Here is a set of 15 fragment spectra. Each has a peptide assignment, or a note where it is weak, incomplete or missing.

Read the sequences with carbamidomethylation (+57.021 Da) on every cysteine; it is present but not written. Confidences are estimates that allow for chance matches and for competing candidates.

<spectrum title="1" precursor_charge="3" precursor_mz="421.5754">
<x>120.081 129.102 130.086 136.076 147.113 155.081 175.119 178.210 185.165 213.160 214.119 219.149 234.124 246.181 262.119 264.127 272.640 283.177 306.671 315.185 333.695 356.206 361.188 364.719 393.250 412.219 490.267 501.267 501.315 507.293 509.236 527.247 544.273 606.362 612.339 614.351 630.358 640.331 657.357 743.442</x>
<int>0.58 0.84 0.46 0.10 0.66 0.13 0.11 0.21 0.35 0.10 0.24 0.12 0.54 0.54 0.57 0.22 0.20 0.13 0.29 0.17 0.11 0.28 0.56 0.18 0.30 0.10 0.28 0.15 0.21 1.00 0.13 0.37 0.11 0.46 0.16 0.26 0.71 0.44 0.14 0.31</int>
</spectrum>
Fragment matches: no ion series assigned
Putative peptide: no confident match

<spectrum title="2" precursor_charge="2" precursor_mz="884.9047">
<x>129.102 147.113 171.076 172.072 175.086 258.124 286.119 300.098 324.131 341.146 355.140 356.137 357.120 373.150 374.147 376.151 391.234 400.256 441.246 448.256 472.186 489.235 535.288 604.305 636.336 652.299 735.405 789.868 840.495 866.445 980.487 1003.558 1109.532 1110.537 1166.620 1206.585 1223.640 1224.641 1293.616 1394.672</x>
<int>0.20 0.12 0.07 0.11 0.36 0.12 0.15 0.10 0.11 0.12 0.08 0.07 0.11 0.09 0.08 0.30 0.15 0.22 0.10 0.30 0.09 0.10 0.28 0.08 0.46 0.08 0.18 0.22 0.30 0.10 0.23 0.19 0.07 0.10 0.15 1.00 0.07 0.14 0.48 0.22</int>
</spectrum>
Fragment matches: y1 +K 147.113, y3 +PF 391.234, y4 +G 448.256, y5 +S 535.288, y6 +T 636.336, y7 +V 735.405, y8 +M 866.445, y9 +N 980.487, y10 +E 1109.532, y11 +P 1206.585, y12 +S 1293.616, y13 +T 1394.672, b2 +GN 172.072, b3 +W(+15.99) 374.147, y1-H2O 129.102, y14-H2O++ 789.868, b3-H2O 356.137, b3-NH3 357.120, int. PEN 341.146, int. PENM 472.186, y10 13C 1110.537
Putative peptide: GNW(+15.99)TSPENMVTSGPFK as its M+1 isotope (99%)

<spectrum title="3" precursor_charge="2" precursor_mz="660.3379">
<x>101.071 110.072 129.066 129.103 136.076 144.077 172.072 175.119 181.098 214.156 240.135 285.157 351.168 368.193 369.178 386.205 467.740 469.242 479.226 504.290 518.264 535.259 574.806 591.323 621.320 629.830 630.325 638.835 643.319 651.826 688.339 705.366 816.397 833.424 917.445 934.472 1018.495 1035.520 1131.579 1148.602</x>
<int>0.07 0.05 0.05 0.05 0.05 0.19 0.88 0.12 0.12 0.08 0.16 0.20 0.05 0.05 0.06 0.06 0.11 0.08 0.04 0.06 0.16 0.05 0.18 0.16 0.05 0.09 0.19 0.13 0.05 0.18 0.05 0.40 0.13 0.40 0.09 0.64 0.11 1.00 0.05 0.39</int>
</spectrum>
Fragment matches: y1 +R 175.119, y4 +SNK 504.290, y5 +S 591.323, y6 +N 705.366, y7 +Q 833.424, y8 +T 934.472, y8++ 467.740, y9 +T 1035.520, y9++ 518.264, y10 +I 1148.602, y10++ 574.806, y6-NH3 688.339, y7-NH3 816.397, y8-NH3 917.445, y9-NH3 1018.495, y10-NH3 1131.579, imm(Q) 101.071
Putative peptide: (+42.01)-QITTQNSSNKR as its M+1 isotope (90%) / (+42.01)-Q(+0.98)ITTQNSSNKR (10%)
Deamidation and a 13C precursor both add about 1 Da.

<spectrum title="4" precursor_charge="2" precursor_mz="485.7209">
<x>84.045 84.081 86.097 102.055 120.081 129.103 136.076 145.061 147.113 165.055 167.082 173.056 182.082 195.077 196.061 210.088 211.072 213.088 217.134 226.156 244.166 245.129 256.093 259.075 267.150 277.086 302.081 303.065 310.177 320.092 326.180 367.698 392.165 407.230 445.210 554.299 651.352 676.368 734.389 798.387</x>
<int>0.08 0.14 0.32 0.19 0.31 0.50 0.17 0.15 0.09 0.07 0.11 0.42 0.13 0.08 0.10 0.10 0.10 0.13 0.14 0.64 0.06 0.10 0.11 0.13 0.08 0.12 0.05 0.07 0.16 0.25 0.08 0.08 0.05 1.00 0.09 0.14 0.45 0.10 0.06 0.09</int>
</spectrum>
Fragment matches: y1 +Y 182.082, y2 +K 310.177, y3 +P 407.230, y4 +F 554.299, y5 +P 651.352, y5++ 326.180, y6 +M(+15.99) 798.387, y6-CH4SO 734.389, int. M(+15.99)PF 392.165, imm(E-H2O) 84.045, imm(K-NH3) 84.081, imm(E) 102.055, imm(F) 120.081, imm(Y) 136.076
Putative peptide: (+42.01)-EM(+15.99)PFPKY as its M+1 isotope (90%)

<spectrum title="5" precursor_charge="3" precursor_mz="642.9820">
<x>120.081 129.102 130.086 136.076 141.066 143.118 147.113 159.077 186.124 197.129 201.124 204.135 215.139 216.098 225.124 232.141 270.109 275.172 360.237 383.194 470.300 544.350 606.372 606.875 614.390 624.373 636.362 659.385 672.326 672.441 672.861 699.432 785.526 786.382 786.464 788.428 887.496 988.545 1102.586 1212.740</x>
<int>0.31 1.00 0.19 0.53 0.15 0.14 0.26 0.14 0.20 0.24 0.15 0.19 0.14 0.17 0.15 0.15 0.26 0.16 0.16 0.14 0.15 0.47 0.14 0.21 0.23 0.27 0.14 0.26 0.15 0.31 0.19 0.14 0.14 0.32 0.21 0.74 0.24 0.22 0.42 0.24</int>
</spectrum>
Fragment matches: y2 +GR 232.141, y3 +K 360.237, y6 +DAI 659.385, y7 +E 788.428, y8 +V 887.496, y9 +T 988.545, y10 +N 1102.586, y12++ +EI 672.861, b2 +GT 159.077, b2-H2O 141.066, b3-H2O 270.109, imm(F) 120.081
Putative peptide: GTEFM(+15.99)EINTVEDAIKGR as its M+1 isotope (99%)

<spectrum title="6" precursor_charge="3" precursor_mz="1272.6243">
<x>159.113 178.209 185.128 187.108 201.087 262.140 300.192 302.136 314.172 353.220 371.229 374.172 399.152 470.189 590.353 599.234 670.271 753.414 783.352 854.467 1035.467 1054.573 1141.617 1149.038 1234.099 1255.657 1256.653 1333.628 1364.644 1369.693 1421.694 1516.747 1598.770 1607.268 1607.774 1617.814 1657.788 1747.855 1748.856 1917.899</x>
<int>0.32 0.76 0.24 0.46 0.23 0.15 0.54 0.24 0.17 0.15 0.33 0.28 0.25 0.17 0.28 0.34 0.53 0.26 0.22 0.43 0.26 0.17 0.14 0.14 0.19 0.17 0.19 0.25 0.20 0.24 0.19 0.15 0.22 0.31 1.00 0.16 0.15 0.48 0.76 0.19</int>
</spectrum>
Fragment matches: no ion series assigned
Putative peptide: unidentified

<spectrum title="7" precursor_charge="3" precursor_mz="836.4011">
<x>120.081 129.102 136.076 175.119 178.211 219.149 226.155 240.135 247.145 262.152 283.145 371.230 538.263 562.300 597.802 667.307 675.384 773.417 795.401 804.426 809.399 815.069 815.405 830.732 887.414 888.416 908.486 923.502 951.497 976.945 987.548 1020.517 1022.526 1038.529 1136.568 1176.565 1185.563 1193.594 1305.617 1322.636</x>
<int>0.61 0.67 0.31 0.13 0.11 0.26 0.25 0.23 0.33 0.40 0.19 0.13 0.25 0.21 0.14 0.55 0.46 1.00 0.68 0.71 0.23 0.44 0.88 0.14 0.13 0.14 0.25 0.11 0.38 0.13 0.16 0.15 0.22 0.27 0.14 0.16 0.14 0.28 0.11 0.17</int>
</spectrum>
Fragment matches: y1 +R 175.119, y2 +S 262.152, y4 +FE 538.263, y5 +E 667.307, y6 +K 795.401, y7 +L 908.486, y8 +N 1022.526, y9 +N 1136.568, y10 +G 1193.594, y11 +E 1322.636, b4 562.300, b5 +I 675.384, b6 +E 804.426, b7 +F 951.497, b8 +S 1038.529, b9 +M(+15.99) 1185.563, y10-NH3 1176.565, y11-NH3 1305.617, b8-H2O 1020.517, a7 923.502, precursor-CH4SO+++ 815.069, precursor-NH3+++ 830.732, int. LKE 371.230, imm(F) 120.081, imm(Y) 136.076, precursor-CH4SO+++ 13C 815.405
Putative peptide: RYEIIEFSM(+15.99)EGNNLKEFESR (99%)

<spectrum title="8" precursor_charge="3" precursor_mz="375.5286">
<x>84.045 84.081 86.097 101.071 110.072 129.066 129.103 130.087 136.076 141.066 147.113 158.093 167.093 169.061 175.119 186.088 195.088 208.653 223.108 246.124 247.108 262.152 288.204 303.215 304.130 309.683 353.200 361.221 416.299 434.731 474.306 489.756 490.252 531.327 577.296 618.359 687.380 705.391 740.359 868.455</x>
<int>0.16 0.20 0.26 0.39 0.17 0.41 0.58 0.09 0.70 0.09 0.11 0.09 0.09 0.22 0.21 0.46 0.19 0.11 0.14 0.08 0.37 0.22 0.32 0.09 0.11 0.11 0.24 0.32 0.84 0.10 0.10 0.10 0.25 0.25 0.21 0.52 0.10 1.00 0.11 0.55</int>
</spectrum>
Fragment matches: no ion series assigned
Putative peptide: none found

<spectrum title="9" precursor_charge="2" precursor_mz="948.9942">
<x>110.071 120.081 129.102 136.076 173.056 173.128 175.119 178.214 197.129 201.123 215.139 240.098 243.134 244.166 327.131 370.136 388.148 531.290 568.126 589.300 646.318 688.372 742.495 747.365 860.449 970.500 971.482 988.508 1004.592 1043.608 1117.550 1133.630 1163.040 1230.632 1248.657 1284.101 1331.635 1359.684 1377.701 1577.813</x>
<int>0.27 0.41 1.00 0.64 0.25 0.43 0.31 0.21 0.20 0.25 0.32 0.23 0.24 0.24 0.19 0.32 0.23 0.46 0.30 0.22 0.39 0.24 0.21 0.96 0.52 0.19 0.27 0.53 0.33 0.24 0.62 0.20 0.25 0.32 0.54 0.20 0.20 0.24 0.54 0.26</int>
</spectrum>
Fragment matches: no ion series assigned
Putative peptide: unknown

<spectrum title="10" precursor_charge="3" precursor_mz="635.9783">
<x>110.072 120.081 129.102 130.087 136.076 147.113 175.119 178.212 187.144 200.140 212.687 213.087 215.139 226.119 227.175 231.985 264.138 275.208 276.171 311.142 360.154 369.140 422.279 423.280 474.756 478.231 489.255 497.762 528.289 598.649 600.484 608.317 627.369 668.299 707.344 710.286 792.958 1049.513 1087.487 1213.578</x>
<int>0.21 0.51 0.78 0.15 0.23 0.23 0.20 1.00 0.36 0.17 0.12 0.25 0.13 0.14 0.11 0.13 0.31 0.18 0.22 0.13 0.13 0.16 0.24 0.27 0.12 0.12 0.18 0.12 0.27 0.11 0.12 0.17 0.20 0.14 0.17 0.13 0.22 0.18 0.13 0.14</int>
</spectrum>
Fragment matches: no ion series assigned
Putative peptide: unknown

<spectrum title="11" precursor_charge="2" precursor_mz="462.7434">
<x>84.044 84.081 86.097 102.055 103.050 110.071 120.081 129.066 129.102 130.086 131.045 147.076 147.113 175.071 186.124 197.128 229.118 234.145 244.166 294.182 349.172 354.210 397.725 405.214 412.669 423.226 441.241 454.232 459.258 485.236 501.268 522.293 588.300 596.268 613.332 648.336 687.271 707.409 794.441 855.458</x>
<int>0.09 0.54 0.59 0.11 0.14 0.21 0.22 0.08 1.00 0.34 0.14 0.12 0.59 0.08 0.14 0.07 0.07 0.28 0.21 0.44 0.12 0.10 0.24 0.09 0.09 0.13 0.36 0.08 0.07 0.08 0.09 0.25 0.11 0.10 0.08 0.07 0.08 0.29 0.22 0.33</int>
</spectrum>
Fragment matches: y1 +K 147.113, y2 +F 294.182, y3 +E 423.226, y4 +V 522.293, y6 +GK 707.409, y6++ 354.210, y7 +S 794.441, y7++ 397.725, b5 501.268, y1-H2O 129.102, y1-NH3 130.086, y3-H2O 405.214, a1 102.055, imm(E-H2O) 84.044, imm(K-NH3) 84.081, imm(F) 120.081
Putative peptide: (+42.01)-SSGKVEFK as its M+1 isotope (90%)

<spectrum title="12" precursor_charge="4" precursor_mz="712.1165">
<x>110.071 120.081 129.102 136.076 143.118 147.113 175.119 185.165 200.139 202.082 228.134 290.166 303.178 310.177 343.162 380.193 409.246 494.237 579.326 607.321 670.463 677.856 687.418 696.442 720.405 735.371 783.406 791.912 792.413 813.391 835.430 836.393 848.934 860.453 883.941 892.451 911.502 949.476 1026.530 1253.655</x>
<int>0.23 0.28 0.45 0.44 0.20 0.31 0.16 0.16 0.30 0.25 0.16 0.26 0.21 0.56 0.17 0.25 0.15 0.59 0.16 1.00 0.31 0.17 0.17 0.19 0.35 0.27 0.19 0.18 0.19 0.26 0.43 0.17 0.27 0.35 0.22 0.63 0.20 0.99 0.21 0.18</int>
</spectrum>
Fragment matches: y1 +K 147.113, y2 +Y 310.177, y3 +V 409.246, y6 +NLM(+15.99) 783.406, y7 +K 911.502, y8 +D 1026.530, y10 +NL 1253.655, y11++ +T 677.856, y12++ +D 735.371, y13++ +L 791.912, y14++ +N 848.934, y15++ +S 892.451, b3 +IEH 380.193, b4 +N 494.237, b5 +I 607.321, b6 +I 720.405, b7 +D 835.430, b8 +N 949.476, y1-H2O 129.102, y15-CH4SO++ 860.453, y15-NH3++ 883.941, a5 579.326, int. NI-CO 200.139, int. SN 202.082, int. NI 228.134, int. IDN 343.162, imm(H) 110.071, imm(Y) 136.076, y13++ 13C 792.413
Putative peptide: IEHNIIDNLSNLDTNLDKNLM(+15.99)VYK (99%)

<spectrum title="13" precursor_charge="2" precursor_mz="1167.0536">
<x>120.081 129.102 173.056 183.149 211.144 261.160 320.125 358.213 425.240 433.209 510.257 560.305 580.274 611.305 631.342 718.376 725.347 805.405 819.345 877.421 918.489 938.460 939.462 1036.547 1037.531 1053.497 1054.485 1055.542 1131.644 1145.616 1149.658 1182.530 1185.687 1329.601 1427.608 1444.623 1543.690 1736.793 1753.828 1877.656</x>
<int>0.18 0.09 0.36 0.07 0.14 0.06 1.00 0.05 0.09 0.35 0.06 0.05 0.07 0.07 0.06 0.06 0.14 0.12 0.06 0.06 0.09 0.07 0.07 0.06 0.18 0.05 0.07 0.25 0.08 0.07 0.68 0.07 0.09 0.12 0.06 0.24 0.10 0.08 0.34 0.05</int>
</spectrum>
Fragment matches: y4 510.257, y5 +T 611.305, y6 +N 725.347, y8 +NV 938.460, y9 +D 1053.497, y10 +E 1182.530, y11 +F 1329.601, y12 +D 1444.623, y13 +V 1543.690, y15 +PL 1753.828, y15++ 877.421, y1-H2O 129.102, y12-NH3 1427.608, y15-NH3 1736.793, int. LFP 358.213, int. PLVD 425.240, imm(F) 120.081, y8 13C 939.462, y9 13C 1054.485
Putative peptide: (+42.01)-EFLFPLVDFEDNVNTSFEK as its M+1 isotope (99%)

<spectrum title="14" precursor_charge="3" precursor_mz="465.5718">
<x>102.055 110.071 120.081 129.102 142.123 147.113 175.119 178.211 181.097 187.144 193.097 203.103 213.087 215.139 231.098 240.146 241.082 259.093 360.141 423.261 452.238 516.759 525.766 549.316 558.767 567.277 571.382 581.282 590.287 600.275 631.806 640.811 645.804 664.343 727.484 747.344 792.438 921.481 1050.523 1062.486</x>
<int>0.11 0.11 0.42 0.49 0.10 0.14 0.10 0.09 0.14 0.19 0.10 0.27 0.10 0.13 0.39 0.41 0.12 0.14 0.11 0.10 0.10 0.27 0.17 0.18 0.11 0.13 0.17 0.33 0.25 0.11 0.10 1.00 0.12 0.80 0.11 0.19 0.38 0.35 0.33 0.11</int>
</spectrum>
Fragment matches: y4 549.316, y5 +N(+0.98) 664.343, y6 +K 792.438, y7 +E 921.481, y8 +E 1050.523, y8++ 525.766, y9++ +E 590.287, y10++ +T 640.811, b2 +LT 215.139, y7-H2O++ 452.238, y8-H2O++ 516.759, y9-H2O++ 581.282, y10-H2O++ 631.806, a2 187.144, int. TE-CO 203.103, int. TE-H2O 213.087, int. TE 231.098, int. EE-H2O 241.082, int. EE 259.093, int. TEE 360.141, imm(E) 102.055, imm(F) 120.081
Putative peptide: LTEEEKN(+0.98)RLNF as its M+1 isotope (90%) / LTEEEKNRLN(+0.98)F as its M+1 isotope (5%)
Positional isomers that this scan does not fully resolve.

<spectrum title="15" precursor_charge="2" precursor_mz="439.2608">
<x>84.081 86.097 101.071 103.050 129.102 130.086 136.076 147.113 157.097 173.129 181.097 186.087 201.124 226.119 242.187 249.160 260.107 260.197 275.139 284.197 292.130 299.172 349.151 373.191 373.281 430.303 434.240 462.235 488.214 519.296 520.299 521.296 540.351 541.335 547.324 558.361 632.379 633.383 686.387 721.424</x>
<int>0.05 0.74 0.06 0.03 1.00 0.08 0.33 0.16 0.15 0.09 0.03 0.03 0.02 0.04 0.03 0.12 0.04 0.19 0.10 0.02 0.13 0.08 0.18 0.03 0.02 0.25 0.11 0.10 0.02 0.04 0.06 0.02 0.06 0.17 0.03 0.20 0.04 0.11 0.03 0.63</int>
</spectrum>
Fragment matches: y1 +K 147.113, y2 +L 260.197, y3 +I 373.281, y4 +G 430.303, y5 +Q 558.361, y6 +Y 721.424, y1-H2O 129.102, y1-NH3 130.086, y2-H2O 242.187, y5-NH3 541.335, int. QG 186.087, int. GIL 284.197, int. YQ 292.130, int. QGI 299.172, int. YQG 349.151, int. YQGI 462.235, imm(K-NH3) 84.081, imm(L/I) 86.097, imm(Q) 101.071, imm(Y) 136.076
Putative peptide: (+42.01)-IYQGILK as its M+1 isotope (90%)

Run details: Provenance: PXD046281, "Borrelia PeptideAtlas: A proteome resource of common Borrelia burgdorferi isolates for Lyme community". Species sampled: Borreliella burgdorferi.